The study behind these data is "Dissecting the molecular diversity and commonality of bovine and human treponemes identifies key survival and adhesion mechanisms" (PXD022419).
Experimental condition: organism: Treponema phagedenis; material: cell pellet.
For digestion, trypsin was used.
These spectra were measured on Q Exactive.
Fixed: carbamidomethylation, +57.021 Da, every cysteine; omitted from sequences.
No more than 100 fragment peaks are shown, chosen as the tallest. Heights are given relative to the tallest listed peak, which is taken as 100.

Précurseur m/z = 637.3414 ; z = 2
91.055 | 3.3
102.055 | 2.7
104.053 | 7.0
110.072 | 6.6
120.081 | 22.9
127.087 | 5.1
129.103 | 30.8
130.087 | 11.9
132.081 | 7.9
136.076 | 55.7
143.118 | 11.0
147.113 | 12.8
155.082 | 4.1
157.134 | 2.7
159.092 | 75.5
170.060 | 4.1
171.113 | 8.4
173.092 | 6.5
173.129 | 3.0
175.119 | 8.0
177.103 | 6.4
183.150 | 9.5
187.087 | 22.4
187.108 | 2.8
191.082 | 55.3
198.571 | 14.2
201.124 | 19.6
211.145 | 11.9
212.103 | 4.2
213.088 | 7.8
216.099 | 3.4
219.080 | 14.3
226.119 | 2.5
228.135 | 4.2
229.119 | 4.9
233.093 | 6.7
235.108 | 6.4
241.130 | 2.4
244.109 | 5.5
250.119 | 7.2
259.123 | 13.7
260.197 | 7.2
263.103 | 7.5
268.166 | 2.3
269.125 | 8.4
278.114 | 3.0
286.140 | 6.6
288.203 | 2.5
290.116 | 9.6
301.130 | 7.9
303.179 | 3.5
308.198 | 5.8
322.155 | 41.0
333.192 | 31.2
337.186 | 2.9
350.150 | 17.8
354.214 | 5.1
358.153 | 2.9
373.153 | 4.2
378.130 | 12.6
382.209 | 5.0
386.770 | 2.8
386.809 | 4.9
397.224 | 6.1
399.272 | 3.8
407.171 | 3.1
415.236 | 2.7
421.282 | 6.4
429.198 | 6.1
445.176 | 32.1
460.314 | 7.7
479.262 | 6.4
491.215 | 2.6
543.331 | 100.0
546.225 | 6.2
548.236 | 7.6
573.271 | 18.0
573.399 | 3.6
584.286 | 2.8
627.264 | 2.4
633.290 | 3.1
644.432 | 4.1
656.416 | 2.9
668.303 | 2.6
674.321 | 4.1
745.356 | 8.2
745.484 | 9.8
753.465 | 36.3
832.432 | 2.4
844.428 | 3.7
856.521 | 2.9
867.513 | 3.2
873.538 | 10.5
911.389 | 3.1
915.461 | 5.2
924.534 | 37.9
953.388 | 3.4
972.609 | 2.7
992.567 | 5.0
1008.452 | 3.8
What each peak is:
y1 +K 147.113
y2 +W 333.192
y4 +PI 543.331
y5 +L 656.416
y6 +P 753.465
y7 +N 867.513
y8 +G 924.534
b2 +YW 350.150
b3 +G 407.171
y1-H2O 129.103
y1-NH3 130.087
a2 322.155
GNP internal 269.125
PLP internal 308.198
WGN internal 358.153
GNPL internal 382.209
PIW internal 397.224
PLPI internal 421.282
immonium Y 136.076
immonium W 159.092
Best candidate: YWGNPLPIWK - low; alternatively YWGNPIPIWK - low
Leucine and isoleucine cannot be told apart here.
Observed mass: 1272.668 Da